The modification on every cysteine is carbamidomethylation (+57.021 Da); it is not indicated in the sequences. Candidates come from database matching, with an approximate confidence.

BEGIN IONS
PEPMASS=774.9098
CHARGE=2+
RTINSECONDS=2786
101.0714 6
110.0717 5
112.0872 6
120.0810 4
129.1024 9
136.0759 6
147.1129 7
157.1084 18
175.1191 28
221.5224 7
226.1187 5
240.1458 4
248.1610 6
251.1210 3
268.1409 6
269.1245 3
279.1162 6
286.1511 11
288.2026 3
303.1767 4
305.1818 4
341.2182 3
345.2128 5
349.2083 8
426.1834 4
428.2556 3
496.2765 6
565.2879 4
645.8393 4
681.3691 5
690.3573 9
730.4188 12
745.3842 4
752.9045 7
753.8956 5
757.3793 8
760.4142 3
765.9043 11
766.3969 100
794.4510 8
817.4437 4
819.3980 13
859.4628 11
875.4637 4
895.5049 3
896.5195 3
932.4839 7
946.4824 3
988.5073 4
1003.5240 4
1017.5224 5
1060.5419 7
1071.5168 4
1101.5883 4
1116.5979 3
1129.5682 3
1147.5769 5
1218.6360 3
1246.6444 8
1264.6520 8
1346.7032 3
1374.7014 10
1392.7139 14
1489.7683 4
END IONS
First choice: RQYLEELQSVQR
Confidence in the match: 99%
Molecular formula: C66H109N21O22; Explained intensity: 64%; Cleavages seen: 11 of 11; Protein: Myosin phosphatase Rho-interacting protein (MPRIP, Q6WCQ1); Residues: 807-818; Taxon: Homo sapiens; Precursor neutral mass: 1547.805 Da; Residues whose order the peaks leave open: none
Assignments:
101.0714 → imm(Q)
112.0872 → imm(R-NH3)
136.0759 → imm(Y)
157.1084 → y1-H2O
175.1191 → y1
268.1409 → b2-NH3
286.1511 → y2-NH3
303.1767 → y2
565.2879 → b9-H2O++
690.3573 → b5
730.4188 → y6
765.9043 → parent-H2O++
766.3969 → parent-NH3++
819.3980 → b6
859.4628 → y7
932.4839 → b7
988.5073 → y8
1060.5419 → b8
1101.5883 → y9
1129.5682 → b9-H2O
1147.5769 → b9
1246.6444 → b10
1264.6520 → y10
1346.7032 → a11
1374.7014 → b11
1392.7139 → y11

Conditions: The sample was taken from Homo sapiens. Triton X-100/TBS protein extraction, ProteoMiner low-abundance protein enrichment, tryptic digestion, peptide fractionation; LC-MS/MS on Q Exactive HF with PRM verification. The protease used was trypsin. Fragmentation method: HCD.